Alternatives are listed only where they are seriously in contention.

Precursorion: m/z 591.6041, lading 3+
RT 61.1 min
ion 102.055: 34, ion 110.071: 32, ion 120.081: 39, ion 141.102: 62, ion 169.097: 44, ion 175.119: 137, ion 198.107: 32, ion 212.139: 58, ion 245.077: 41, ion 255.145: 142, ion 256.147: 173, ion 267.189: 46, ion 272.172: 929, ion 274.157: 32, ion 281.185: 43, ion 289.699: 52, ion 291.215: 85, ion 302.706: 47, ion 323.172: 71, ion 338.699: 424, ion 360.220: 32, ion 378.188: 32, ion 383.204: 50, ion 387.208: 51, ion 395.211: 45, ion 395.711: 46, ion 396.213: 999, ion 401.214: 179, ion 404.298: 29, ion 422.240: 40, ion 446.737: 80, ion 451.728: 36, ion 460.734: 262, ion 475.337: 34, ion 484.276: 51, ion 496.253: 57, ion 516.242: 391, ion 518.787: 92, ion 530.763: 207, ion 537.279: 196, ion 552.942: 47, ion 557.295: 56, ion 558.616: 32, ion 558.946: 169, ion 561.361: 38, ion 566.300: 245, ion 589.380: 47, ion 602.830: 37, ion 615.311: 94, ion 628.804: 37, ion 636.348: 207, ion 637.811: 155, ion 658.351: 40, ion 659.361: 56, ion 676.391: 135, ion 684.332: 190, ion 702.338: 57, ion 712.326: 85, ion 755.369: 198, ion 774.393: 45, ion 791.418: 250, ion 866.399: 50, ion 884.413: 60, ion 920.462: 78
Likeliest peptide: [iTRAQ4plex]-RLFDDEAS[Phospho]VDEPR (0.99)
PTMs: an iTRAQ 4-plex tag on the N-terminus and phosphorylation on S8; Precursor mass error: +0.3 ppm; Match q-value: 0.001; From protein: InaD-like protein (PATJ, Q8NI35); Protein positions: 638-650; Protein's organism: Homo sapiens
Peak identities: 175.12 [y1], 272.17 [y2], 401.21 [y3], 516.24 [y4], 615.31 [y5], 561.36 [b3], 281.19 [b3²⁺], 676.39 [b4], 338.70 [b4²⁺], 791.42 [b5], 396.21 [b5²⁺], 920.46 [b6], 460.73 [b6²⁺], 496.25 [b7²⁺], 255.15 [y2-NH3], 383.20 [y3-H2O], 684.33 [y6-H3PO4], 755.37 [y7-H3PO4], 378.19 [y7-H3PO4²⁺], 884.41 [y8-H3PO4], 659.36 [b4-NH3], 774.39 [b5-NH3], 387.21 [b5-H2O²⁺], 451.73 [b6-H2O²⁺], 530.76 [b8-H3PO4²⁺], 637.81 [b10-H3PO4²⁺], 702.34 [b11-H3PO4²⁺], 558.95 [p-H3PO4³⁺], 245.08 [int DE], 102.06 [imm. E], 120.08 [imm. F]

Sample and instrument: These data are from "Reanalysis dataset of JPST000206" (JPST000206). The sample was obtained from Homo sapiens. Recorded for this sample: strain: HCT116; material: cells; extract: IMAC phosphopeptide enrichment; itraq mix: metastatic clone (116, 117) and non-metastatic parent clone (114, 115). Proteins were digested with trypsin. Instrument for these spectra: LTQ Orbitrap Velos.